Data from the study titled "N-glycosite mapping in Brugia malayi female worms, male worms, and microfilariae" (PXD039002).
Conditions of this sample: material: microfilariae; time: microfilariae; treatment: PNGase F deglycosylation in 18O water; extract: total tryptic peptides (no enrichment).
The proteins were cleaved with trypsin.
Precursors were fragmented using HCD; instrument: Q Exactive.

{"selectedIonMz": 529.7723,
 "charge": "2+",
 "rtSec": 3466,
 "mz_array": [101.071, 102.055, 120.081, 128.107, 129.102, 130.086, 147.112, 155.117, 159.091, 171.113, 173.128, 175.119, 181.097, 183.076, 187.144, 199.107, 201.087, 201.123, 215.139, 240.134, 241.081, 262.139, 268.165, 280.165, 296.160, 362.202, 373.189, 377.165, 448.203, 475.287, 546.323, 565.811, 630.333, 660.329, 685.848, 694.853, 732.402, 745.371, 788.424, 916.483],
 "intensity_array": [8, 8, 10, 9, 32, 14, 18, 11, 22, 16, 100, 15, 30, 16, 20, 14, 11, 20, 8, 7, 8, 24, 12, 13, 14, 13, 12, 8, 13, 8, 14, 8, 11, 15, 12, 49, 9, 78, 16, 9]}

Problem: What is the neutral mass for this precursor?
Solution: 1057.530 Da, the result of (m/z minus 1.00728) times 2.

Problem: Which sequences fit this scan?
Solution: [Acetyl]-ASIPTVADDK - 0.99

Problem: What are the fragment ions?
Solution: 147.11: y1 | 262.14: y2 | 377.17: y3 | 448.20: y4 | 745.37: y7 | 373.19: y7 2+ | 201.09: b2 | 129.10: y1-H2O | 130.09: y1-NH3 | 183.08: b2-H2O | 296.16: b3-H2O

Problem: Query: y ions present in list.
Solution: y1, y2, y3, y4 and y7.

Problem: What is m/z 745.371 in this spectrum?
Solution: The peak at m/z 745.371 belongs to y7, i.e. the last 7 residues (PTVADDK), charge 1+.

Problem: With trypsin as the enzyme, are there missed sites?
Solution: There are none.

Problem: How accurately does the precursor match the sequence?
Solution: The calculated m/z is 529.7719, so the error is +0.8 ppm.